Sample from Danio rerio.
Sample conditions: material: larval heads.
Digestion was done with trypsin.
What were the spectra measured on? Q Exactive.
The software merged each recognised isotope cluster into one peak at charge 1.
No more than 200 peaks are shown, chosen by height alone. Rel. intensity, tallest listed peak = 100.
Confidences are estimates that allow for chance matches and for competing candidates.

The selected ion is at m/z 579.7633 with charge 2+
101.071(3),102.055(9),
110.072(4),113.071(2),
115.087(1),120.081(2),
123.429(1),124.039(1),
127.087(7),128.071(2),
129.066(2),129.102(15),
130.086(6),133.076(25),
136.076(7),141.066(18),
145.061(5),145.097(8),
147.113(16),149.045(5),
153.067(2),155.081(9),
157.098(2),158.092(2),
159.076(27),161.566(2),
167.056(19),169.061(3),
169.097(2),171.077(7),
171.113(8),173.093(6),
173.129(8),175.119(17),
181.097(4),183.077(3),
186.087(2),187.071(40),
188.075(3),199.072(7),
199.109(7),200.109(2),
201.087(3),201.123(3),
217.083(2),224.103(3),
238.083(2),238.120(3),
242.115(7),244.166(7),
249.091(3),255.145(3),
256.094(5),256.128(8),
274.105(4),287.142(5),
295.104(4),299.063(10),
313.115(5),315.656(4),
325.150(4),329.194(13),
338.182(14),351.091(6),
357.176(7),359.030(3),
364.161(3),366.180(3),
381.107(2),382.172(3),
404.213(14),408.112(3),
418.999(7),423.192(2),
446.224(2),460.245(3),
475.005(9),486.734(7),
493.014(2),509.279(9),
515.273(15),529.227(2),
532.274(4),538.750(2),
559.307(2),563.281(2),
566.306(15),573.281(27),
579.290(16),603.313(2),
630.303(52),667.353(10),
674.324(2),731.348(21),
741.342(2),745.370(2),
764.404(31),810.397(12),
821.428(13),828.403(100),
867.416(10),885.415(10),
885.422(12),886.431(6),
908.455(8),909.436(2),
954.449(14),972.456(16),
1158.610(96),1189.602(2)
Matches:
- GESGPTGPM[Oxidation]GPR (confident)
Monoisotopic mass: 1157.5135 Da
Backbone bonds with an ion: 8 of 11
Organism: Danio rerio
Residues whose order the peaks leave open: G1-E2, P8-M9, G10-P11
Peak assignments: imm. E at 102.055 | int GP-CO at 127.087 | int SG at 145.061 | int GP at 155.081 | y1-NH3 at 158.092 | a2 at 159.076 | b2-H2O at 169.061 | int PT-CO at 171.113 | y1 at 175.119 | int PT-H2O at 181.097 | b2 at 187.071 | b2 13C at 188.075 | int ES-H2O at 199.072 | int PT at 199.109 | int ES at 217.083 | int SGP-H2O at 224.103 | int GPT-H2O at 238.120 | int SGP at 242.115 | y2-NH3 at 255.145 | b3-H2O at 256.094 | int GPT at 256.128 | b3 at 274.105 | b4-H2O at 313.115 | y6^2 at 315.656 | y3 at 329.194 | y7-H2O^2 at 357.176 | y7^2 at 366.180 | y10^2 at 486.734 | b6 at 529.227 | y6-CH4SO at 566.306 | y5 at 573.281 | y6 at 630.303 | y7-CH4SO at 667.353 | y7 at 731.348 | y8-CH4SO at 764.404 | y8-H2O at 810.397 | y9-CH4SO at 821.428 | y8 at 828.403 | y9-H2O at 867.416 | y9 at 885.422 | y9 13C at 886.431 | y10-CH4SO at 908.455 | y10-H2O at 954.449 | y10 at 972.456